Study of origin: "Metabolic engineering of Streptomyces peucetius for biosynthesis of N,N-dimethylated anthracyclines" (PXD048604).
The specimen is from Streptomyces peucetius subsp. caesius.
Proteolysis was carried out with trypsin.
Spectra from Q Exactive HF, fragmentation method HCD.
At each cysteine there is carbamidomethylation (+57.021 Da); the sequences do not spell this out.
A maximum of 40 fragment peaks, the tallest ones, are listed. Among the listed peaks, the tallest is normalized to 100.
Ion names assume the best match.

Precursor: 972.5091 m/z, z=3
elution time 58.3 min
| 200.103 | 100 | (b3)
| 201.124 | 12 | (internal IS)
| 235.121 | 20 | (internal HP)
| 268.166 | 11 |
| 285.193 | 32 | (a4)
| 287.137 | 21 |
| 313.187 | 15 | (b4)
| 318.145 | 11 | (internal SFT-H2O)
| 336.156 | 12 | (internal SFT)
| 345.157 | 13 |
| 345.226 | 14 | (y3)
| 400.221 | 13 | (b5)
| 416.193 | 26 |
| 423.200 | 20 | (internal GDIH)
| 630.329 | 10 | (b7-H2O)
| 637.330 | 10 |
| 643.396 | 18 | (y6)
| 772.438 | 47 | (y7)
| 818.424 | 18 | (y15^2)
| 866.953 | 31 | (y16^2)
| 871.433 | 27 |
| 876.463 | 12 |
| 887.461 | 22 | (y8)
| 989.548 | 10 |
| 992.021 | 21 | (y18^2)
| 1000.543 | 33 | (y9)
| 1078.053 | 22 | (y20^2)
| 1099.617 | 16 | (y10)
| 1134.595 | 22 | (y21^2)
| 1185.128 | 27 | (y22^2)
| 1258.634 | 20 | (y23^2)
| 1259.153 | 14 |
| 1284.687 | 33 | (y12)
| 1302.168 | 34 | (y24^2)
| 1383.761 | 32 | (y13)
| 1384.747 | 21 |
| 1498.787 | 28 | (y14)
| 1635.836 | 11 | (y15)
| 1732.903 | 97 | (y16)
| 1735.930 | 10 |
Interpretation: GAAISFTLGDIHPHDVGQVLDEQGIAVR
Assignment confidence: 99%
Modified residues: none | Elemental formula: C128H203N37O41 | Mass error: +4.0 ppm | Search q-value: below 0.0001 | From protein: cysteine desulfurase (OGH68_08305, A0ABY6I685) | Measured neutral mass: 2914.505 Da